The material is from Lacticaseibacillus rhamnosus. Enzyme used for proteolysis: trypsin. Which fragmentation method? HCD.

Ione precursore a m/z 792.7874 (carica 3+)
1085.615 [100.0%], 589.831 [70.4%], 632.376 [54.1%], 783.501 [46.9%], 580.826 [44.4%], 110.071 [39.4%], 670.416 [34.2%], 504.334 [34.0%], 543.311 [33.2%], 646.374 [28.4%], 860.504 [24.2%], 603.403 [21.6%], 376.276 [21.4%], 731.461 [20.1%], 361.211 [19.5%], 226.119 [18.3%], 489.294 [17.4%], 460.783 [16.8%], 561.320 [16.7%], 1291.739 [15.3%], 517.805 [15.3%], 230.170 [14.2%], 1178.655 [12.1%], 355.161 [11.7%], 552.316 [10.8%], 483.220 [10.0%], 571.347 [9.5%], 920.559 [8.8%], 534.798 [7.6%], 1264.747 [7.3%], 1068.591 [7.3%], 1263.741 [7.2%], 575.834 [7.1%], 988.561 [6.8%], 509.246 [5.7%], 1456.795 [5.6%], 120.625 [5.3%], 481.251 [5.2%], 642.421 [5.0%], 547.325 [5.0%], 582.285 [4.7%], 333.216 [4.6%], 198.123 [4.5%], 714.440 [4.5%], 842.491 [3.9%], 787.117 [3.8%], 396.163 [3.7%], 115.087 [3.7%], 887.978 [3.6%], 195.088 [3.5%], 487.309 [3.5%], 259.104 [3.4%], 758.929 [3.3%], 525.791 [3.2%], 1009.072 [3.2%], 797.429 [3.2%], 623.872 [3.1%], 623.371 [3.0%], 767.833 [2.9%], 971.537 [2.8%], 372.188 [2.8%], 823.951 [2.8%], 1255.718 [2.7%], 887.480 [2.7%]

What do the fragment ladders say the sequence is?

The uncharged mass of the precursor at m/z 792.7874 (3+) is 2375.340 Da.

The y series goes from the C-terminus, and its starting value is water plus a proton (19.018):
y1 376.276: +357.258 = K(+229.16)
y2 504.334: +128.058 = Q
y3 603.403: +99.069 = V
y4 731.461: +128.058 = Q
y5 860.504: +129.043 = E
y6 988.561: +128.057 = Q
y7 1085.615: +97.054 = P
y9 1255.718: +170.103 = a gap (could be A + V, or G + L/I, in either order)
y? 1456.795: +201.077 = a gap (could be N + S, in either order)
From the last y ion to the whole peptide (MH+): 919.55 = residues left unassigned

The b ions, taken from the N-terminus, build up from a proton (1.007):
b1 361.211: +360.204 = M with the terminal +229.16
b3 571.347: +210.136 = a gap (could be L/I + P, in either order)
b4 670.416: +99.069 = V
b5 783.501: +113.085 = L/I
b6 920.559: +137.058 = H
b? 1178.655: +258.096 = perhaps E + E
b? 1291.739: +113.084 = L/I

Joining the ladders at b 1178.655 and y 1255.718: 57.02 = G

Putting the steps together: [TMT6plex]-M(210.136 Da)VLH(201.077 Da)GLPQEQVQK[TMT6plex]. This is not a full sequence. Mass does not tell L from I, so L stands for either.

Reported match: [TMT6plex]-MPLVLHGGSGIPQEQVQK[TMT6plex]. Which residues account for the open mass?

210.136 Da is PL, whose residues add up to 210.137.
201.077 Da is GGS, whose residues add up to 201.075.
The peptide's calculated mass is 2375.340 Da.

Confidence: 0.99
Labelled peaks: y7 1085.615, b10^2+ 589.831, b5 783.501, b10-18^2+ 580.826, imm H 110.071, b4 670.416, y2 504.334, y7^2+ 543.311, b11^2+ 646.374, y5 860.504, y3 603.403, y1 376.276, y4 731.461, b1 361.211, internal-PQ 226.119, b7^2+ 489.294, b6^2+ 460.783, b9^2+ 561.320, b11 1291.739, b8^2+ 517.805, cleaved tag 230.170, b10 1178.655, internal-PQE 355.161, b9-18^2+ 552.316, internal-PQEQ 483.220, b3 571.347, b6 920.559, y7-17^2+ 534.798, a11 isotope 1264.747, y7-17 1068.591, a11 1263.741, y6 988.561, y12 1456.795, a4 642.421, internal-PQEQV 582.285, a1 333.216, internal-PQ-28 198.123, y4-17 714.440, y5-18 842.491, precursor-17^3+ 787.117, b15^2+ isotope 887.978, internal-HG 195.088, y2-17 487.309, internal-GGSG 259.104, b13^2+ 758.929, y13^2+ 797.429, y6-17 971.537, y9 1255.718, b15^2+ 887.480